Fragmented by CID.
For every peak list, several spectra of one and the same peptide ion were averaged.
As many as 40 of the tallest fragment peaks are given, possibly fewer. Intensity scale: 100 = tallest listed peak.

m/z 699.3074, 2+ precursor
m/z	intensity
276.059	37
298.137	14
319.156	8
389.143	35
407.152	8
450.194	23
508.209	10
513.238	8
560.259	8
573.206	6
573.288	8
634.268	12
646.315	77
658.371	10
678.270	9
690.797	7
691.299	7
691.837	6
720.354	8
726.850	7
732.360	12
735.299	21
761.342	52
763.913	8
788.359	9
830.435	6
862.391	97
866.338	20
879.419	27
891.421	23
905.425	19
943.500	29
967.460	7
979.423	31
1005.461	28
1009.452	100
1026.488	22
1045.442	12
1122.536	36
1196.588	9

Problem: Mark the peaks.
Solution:
  319.156 y3
  450.194 y4
  646.315 y6
  761.342 y7
  862.391 y8
  1009.452 y9
  1122.536 y10
  276.059 b2
  389.143 b3

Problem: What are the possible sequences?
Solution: DC[Carbamidomethyl]LFTDPVMDGK
How sure: 0.99
Other possibilities: none